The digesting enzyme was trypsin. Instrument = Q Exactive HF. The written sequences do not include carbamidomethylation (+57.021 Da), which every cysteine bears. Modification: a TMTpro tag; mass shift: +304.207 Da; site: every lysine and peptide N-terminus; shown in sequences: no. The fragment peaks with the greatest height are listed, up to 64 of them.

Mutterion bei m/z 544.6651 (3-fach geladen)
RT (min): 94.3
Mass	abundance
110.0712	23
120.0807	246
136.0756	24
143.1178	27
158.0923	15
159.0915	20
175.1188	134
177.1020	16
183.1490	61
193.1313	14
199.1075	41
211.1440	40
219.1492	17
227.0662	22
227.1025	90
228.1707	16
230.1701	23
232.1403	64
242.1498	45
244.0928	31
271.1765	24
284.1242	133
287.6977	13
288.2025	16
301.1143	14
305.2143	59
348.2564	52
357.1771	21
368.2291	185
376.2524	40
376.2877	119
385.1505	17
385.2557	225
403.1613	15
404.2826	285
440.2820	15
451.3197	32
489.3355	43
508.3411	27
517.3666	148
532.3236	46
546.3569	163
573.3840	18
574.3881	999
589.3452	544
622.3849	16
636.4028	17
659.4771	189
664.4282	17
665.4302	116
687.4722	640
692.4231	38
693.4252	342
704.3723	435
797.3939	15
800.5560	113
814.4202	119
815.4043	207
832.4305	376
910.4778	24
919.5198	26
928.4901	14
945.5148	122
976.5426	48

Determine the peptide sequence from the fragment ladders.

Precursor (3+) at m/z 544.6651: neutral mass 1630.973 Da.

y-ion ladder, read starting at the C-terminus, from H2O plus a proton (19.018):
y1 175.1188: +156.1010 = R
y2 288.2025: +113.0837 = L/I
y3 385.2557: +97.0532 = P
y4 532.3236: +147.0679 = F
y5 589.3452: +57.0216 = G
y6 704.3723: +115.0271 = D
y7 832.4305: +128.0582 = Q
y8 945.5148: +113.0843 = L/I
Going from the last y ion to the whole peptide (MH+): 686.47 = an unread stretch

b series, N-terminal residue first, counted from a proton (1.007):
b1 404.2826: +403.2753 = V with the terminal +304.21
b2 517.3666: +113.0840 = L/I
b3 574.3881: +57.0215 = G
b4 687.4722: +113.0841 = L/I
b5 800.5560: +113.0838 = L/I

Peptide: VIGILQDGFPIR | calculated mass: 1630.973 Da. The ladders do not distinguish L from I.

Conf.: 99%
Peak annotations: 175.1188: y1, 288.2025: y2, 385.2557: y3, 193.1313: y3^2, 532.3236: y4, 589.3452: y5, 704.3723: y6, 832.4305: y7, 945.5148: y8, 404.2826: b1, 517.3666: b2, 574.3881: b3, 687.4722: b4, 800.5560: b5, 158.0923: y1-NH3, 271.1765: y2-NH3, 368.2291: y3-NH3, 814.4202: y7-H2O, 815.4043: y7-NH3, 928.4901: y8-NH3, 376.2877: a1, 659.4771: a4, 183.1490: int(PI-CO), 211.1440: int(PI), 242.1498: int(LQ), 244.0928: int(QD), 301.1143: int(QDG), 357.1771: int(LQD), 120.0807: imm F, 305.2143: tag ion